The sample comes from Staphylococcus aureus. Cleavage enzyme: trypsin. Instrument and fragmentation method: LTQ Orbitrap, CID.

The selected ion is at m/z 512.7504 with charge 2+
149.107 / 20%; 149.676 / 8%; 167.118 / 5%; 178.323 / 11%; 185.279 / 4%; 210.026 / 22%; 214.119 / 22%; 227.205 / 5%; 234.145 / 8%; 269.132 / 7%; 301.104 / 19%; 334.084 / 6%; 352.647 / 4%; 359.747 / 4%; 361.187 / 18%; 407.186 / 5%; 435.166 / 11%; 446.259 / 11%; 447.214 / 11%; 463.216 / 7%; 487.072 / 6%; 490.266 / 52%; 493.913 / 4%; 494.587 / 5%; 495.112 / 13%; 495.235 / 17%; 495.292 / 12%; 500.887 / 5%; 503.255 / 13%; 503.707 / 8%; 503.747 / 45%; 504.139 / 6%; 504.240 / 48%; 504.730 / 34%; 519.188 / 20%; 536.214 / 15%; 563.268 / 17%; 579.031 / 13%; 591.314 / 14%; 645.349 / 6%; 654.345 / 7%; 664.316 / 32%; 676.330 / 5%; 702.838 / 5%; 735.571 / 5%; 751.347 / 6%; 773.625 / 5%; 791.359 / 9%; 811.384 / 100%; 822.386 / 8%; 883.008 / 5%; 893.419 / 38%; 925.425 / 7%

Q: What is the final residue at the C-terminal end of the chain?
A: K (lysine).

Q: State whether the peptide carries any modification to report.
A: No reportable modification.

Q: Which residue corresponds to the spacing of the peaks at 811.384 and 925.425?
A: Gap 114.041: asparagine (N), residue mass 114.043.

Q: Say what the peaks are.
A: y_2 234.145, y_5 563.268, y_6 664.316, y_7 811.384, y_8 925.425, y_8²⁺ 463.216, b_2 214.119, b_3 361.187, b_6 676.330, b_7 791.359, p-H2O²⁺ 503.747, p-NH3²⁺ 504.240

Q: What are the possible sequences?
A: VNFTDVDSK (99%)

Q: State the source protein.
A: Hydrolase (NCTC5664_02149, A0A380E0D8), residues 21 to 29 (other genes whose proteins hold it: 20).

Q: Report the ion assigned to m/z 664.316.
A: m/z 664.316 corresponds to y_6, i.e. the last 6 residues (TDVDSK), charge 1+.

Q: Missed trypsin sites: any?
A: None were missed.

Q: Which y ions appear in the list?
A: y2, y5, y6, y7 and y8.